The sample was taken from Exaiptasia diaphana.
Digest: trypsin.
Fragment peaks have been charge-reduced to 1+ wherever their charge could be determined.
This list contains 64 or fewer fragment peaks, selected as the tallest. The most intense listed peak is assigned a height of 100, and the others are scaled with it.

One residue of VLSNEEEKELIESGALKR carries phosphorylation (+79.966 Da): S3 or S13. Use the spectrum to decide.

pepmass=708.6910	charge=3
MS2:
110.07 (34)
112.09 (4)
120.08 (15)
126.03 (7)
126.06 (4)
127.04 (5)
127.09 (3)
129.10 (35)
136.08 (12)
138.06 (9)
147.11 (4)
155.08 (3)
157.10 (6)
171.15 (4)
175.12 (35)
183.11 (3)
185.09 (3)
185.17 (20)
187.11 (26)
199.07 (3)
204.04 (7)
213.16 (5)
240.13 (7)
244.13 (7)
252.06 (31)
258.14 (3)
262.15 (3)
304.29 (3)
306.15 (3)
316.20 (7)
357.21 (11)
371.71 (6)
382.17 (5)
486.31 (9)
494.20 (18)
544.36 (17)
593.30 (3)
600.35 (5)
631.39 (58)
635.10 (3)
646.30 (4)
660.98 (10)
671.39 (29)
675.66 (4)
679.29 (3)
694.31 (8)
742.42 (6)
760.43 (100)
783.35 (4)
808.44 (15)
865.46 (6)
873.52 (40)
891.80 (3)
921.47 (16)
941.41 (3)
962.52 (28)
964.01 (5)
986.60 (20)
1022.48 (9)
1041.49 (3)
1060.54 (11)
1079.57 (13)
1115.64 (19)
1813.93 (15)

Compatible with y6 at 631.39, y7 at 760.43 and y8 at 873.52: S3. Not compatible: S13. Position of the modification: S3. Written out: VLS(+79.97)NEEEKELIESGALKR.

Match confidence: secure, 99%
Peak assignments:
immonium R-NH3	112.09
y1	175.12
a2	185.17
b2	213.16
internal-EK-H2O	240.13
internal-EK	258.14
y6(2+)	316.20
y7-H2O(2+)	371.71
b4	494.20
y5	544.36
y6	631.39
y7-H2O	742.42
y7	760.43
b7-H3PO4	783.35
y8	873.52
y17-H3PO4(2+)	964.01
y9	986.60
y10	1115.64
y16-H3PO4	1813.93